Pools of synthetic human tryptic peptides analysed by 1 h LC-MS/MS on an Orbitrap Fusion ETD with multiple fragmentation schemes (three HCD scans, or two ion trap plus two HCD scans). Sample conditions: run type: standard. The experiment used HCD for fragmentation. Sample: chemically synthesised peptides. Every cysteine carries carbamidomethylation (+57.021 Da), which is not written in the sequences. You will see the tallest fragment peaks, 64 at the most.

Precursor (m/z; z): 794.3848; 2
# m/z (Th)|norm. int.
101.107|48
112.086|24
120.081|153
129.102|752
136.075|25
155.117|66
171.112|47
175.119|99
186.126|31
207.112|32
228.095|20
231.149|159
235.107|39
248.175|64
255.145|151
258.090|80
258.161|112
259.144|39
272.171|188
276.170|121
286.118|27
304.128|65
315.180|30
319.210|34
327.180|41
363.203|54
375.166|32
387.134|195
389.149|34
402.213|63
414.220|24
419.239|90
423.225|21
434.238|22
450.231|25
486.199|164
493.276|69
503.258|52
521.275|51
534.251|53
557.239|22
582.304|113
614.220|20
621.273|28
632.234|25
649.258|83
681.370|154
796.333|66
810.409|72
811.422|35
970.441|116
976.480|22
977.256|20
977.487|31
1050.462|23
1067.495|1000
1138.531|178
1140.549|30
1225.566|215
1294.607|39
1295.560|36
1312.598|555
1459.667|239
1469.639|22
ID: KFSSAPCEVYFPR, 99%
Modifications: only the fixed ones
Calculated monoisotopic mass: 1586.7551 Da
Precursor error: -0.1 ppm
Backbone bonds with an ion: 12 of 12
Neutral mass: 1586.755 Da
Order not fixed by the main ion series: none
Explained peaks: 101.107 (a1), 112.086 (immonium R-NH3), 120.081 (immonium F), 136.075 (immonium Y), 175.119 (y1), 207.112 (internal-FS-CO), 235.107 (internal-FS), 248.175 (a2), 255.145 (y2-NH3), 258.090 (internal-PC), 258.161 (b2-H2O), 259.144 (b2-NH3), 272.171 (y2), 276.170 (b2), 363.203 (b3), 387.134 (internal-PCE), 389.149 (internal-CEV), 402.213 (y3-NH3), 419.239 (y3), 450.231 (b4), 486.199 (internal-PCEV), 493.276 (a5), 503.258 (b5-H2O), 521.275 (b5), 534.251 (y8(2+)), 582.304 (y4), 681.370 (y5), 796.333 (internal-PCEVYF), 810.409 (y6), 970.441 (y7), 1050.462 (y8-NH3), 1067.495 (y8), 1138.531 (y9), 1225.566 (y10), 1295.560 (y11-NH3), 1312.598 (y11), 1459.667 (y12)